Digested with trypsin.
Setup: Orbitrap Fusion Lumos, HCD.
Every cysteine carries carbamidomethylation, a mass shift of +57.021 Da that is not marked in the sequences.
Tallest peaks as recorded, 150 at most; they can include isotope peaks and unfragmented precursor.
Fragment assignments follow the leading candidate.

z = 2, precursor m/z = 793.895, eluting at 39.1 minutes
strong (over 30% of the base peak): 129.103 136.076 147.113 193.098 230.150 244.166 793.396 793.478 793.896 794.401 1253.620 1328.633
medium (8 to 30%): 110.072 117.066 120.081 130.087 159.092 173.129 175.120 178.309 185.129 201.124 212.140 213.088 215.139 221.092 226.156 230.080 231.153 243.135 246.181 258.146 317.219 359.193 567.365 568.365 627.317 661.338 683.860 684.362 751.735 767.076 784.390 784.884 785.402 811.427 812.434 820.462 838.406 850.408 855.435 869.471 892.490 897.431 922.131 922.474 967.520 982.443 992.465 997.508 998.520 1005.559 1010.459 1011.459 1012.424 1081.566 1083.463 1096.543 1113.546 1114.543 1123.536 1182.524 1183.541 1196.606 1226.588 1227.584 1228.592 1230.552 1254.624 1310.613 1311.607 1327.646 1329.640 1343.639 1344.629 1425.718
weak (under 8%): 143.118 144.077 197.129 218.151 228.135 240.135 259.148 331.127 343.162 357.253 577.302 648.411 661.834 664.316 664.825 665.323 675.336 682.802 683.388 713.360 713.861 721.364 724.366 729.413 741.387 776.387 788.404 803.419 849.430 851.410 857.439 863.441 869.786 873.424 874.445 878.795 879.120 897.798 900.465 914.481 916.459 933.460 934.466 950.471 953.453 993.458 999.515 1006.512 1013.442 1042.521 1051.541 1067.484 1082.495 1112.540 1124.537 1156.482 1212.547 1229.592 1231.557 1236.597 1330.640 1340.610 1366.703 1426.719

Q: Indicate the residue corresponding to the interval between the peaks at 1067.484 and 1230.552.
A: The distance between the peaks is 163.068, which fits the residue mass of tyrosine (Y), 163.063.

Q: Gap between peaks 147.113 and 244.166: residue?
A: The step is 97.053; proline (P) has residue mass 97.053 and matches it.

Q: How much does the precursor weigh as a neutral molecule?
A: The calculation (m/z − 1.00728) × 2 returns 1585.775 Da.

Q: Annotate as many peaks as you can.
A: {"120.081": "imm(F)", "129.103": "y1-18", "130.087": "y1-17", "136.076": "imm(Y)", "147.113": "y1", "193.098": "a2", "221.092": "b2", "226.156": "y2-18", "244.166": "y2", "357.253": "y3", "627.317": "y11^2+", "648.411": "y5", "675.336": "y12-17^2+", "683.860": "y12^2+", "684.362": "y12^2+ isotope", "784.884": "precursor-18^2+", "793.896": "precursor^2+", "794.401": "precursor^2+ isotope", "803.419": "y7-17", "820.462": "y7", "967.520": "y8", "1067.484": "b10", "1081.566": "y9", "1196.606": "y10", "1212.547": "b11-18", "1230.552": "b11", "1231.557": "b11 isotope", "1236.597": "y11-17", "1253.620": "y11", "1254.624": "y11 isotope", "1343.639": "b12", "1366.703": "y12"}

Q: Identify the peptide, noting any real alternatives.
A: GYIGDNFGDKYLPK
Posterior probability: 99%

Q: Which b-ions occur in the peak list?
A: b2, b10, b11 and b12.

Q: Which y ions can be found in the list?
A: y1, y2, y3, y5, y7, y8, y9, y10, y11 and y12.

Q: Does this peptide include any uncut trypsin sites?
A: 1, C-terminal to K10.

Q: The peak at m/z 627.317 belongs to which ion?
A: At m/z 627.317 the ion is y11^2+, which denotes the last 11 residues (GDNFGDKYLPK), charge 2+.